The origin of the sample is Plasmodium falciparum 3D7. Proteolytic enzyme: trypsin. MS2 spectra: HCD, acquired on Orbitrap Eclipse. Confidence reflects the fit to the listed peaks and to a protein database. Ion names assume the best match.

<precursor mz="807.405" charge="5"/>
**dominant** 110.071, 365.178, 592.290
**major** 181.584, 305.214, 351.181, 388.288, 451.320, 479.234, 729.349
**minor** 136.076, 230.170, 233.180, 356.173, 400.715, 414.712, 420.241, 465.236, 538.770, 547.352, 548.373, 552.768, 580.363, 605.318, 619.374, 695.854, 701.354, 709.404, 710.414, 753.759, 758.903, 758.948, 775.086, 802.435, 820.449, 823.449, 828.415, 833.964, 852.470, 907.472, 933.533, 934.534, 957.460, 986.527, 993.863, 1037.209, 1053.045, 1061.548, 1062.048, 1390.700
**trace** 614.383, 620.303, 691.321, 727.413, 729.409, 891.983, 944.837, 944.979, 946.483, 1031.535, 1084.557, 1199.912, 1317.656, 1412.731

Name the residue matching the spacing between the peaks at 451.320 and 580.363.
The interval measures 129.043 and matches glutamate (E), residue mass 129.043.

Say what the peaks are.
y1+ +K(tmtpro) at 451.320; y2+ +E at 580.363; y3+ +E at 709.404; y4+ +N at 823.449; b1+ +(tmtpro)-D at 420.241; b3+ +GD at 592.290; b4+ +H at 729.349; b4++ at 365.178; b5+ +V at 828.415; b5++ at 414.712; b6+ +E at 957.460; b6++ at 479.234; b7++ +F at 552.768; b9++ +YN at 691.321; b10++ +K(tmtpro) at 907.472; b10+++ at 605.318; y5-H2O++ at 619.374; y7-H3PO4++ at 727.413; y9-H3PO4++ at 833.964; y13-H3PO4++ at 1061.548; b4-H2O++ at 356.173; a4+ at 701.354; internal NK(tmtpro) at 547.352; internal YNK(tmtpro) at 710.414; Imm-H at 110.071; Imm-Y at 136.076; cleaved tag at 305.214; y13-H3PO4++ M+1 at 1062.048

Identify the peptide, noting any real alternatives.
(tmtpro)-DGDHVEFYNK(tmtpro)PNEDNVS(ph)EK(tmtpro)NEEK(tmtpro)
Est. probability: 0.99
Next best: none

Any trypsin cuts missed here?
The sequence shows 1: after K19.